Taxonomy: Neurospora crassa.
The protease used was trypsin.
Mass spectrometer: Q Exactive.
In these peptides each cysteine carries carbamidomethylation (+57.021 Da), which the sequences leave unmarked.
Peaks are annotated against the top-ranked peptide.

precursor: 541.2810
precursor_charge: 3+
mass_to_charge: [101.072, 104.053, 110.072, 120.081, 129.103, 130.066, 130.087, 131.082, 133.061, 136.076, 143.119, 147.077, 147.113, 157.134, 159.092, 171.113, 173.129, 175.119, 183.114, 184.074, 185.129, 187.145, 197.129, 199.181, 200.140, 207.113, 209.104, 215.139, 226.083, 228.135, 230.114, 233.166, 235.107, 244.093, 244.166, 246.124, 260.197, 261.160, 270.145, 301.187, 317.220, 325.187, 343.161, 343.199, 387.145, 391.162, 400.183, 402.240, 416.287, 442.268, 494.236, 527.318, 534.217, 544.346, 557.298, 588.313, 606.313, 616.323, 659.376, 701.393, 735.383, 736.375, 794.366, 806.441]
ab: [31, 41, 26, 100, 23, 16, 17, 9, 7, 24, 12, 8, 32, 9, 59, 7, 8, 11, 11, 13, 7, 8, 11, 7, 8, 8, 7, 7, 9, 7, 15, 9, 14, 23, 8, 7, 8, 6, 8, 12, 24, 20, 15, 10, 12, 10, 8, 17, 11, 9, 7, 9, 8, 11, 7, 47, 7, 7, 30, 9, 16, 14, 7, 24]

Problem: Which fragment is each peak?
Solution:
* 147.113 = y1
* 260.197 = y2
* 317.220 = y3
* 416.287 = y4
* 544.346 = y5
* 659.376 = y6
* 806.441 = y7
* 215.139 = b2
* 343.199 = b3
* 442.268 = b4
* 557.298 = b5
* 129.103 = y1-H2O
* 130.087 = y1-NH3
* 527.318 = y5-NH3
* 197.129 = b2-H2O
* 325.187 = b3-H2O
* 187.145 = a2
* 343.161 = internal QVD
* 391.162 = internal FDQ
* 400.183 = internal DQVG
* 101.072 = Imm-Q
* 104.053 = Imm-M
* 120.081 = Imm-F

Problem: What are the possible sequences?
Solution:
#1 ITQVDQMFDQVGIK 0.99

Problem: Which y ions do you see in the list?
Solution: y1, y2, y3, y4, y5, y6 and y7.